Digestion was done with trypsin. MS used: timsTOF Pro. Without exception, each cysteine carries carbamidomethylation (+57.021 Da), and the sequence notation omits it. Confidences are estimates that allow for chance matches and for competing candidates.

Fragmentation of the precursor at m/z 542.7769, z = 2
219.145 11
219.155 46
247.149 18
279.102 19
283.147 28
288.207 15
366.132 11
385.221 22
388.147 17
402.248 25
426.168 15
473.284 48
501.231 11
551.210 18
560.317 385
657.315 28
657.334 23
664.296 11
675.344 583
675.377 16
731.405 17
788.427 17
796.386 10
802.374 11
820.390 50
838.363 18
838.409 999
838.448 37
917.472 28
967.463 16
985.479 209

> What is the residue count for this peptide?
9 residues long.

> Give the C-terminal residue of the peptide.
R = arginine.

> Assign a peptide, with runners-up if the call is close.
VFYDSANIR
ID confidence: very high

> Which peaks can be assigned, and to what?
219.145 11 unknown
219.155 46 unknown
247.149 18 b2
279.102 19 unknown
283.147 28 unknown
288.207 15 y2
366.132 11 int. YDS
385.221 22 y3-NH3
388.147 17 int. DSAN
402.248 25 y3
426.168 15 int. FYD
473.284 48 y4
501.231 11 unknown
551.210 18 unknown
560.317 385 y5
657.315 28 unknown
657.334 23 y6-H2O
664.296 11 unknown
675.344 583 y6
675.377 16 unknown
731.405 17 unknown
788.427 17 unknown
796.386 10 unknown
802.374 11 unknown
820.390 50 y7-H2O
838.363 18 unknown
838.409 999 y7
838.448 37 unknown
917.472 28 unknown
967.463 16 y8-H2O
985.479 209 y8

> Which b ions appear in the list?
b2.